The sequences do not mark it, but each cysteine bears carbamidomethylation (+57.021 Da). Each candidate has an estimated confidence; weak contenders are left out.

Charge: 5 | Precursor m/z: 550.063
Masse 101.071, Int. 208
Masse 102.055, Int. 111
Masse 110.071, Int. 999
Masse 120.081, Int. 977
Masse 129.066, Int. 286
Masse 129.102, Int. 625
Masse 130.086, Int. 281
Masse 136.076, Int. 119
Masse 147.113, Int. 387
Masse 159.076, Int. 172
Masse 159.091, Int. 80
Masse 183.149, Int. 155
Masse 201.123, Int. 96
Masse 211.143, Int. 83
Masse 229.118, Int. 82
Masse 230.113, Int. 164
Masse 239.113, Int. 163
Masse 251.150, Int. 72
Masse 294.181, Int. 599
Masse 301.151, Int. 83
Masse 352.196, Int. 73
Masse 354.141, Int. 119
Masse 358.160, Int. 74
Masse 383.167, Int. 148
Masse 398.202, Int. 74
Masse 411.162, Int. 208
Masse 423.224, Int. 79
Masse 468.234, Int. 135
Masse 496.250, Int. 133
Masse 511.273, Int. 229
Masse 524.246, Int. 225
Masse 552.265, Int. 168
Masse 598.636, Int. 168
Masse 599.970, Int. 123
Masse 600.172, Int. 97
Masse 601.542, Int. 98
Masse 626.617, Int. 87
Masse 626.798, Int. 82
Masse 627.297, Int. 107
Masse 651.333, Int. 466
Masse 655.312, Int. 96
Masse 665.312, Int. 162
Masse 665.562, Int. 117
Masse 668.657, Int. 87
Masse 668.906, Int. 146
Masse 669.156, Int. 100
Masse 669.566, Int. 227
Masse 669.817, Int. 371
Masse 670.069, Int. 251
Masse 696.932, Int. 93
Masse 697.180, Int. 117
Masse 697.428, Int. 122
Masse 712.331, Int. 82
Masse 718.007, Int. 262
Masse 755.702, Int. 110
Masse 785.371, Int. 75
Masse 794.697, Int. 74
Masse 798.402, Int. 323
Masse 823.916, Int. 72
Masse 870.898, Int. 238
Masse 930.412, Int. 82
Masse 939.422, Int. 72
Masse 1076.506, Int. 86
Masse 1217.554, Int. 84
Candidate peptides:
1. AGDTHLGGEDFDNRLVNHFVEEFK (near certain)
Molecular formula: C121H176N34O40; Calculated mass: 2745.2783 Da; Specificity: one end was not made by the enzyme; Order taken from the database: A1-G2, D3-H5, G7-D10, N13-N17
Labelled peaks: imm H (110.071), imm F (120.081), y1-H2O+ (129.102), y2+ (294.181), y5+ (651.333), y1+ (147.113), y6+ (798.402), b2+ (129.066), y1-NH3+ (130.086), y18+++ (718.007), y12+++ (511.273), a2+ (101.071), internal-GDTH (411.162), y4+ (552.265), y14+++ (598.636), internal-TH (239.113), y7++ (468.234), internal-DTH (354.141), imm E (102.055), y19+++ (755.702), internal-VE-CO (201.123), y18++ (1076.506), internal-VE (229.118), y3+ (423.224), internal-VEE (358.160), internal-THL (352.196), y13++ (823.916), internal-HL (251.150)

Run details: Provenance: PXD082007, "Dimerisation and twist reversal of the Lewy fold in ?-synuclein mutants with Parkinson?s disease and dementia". The sample under study is from Homo sapiens. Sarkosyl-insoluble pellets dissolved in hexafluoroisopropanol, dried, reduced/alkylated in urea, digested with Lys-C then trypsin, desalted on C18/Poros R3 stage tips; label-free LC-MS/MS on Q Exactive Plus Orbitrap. Recorded for this sample: material: brain; extract: sarkosyl-insoluble fraction; method: label-free LC-MS/MS, Q Exactive Plus. The proteins had been digested by trypsin. How were the ions fragmented? By HCD.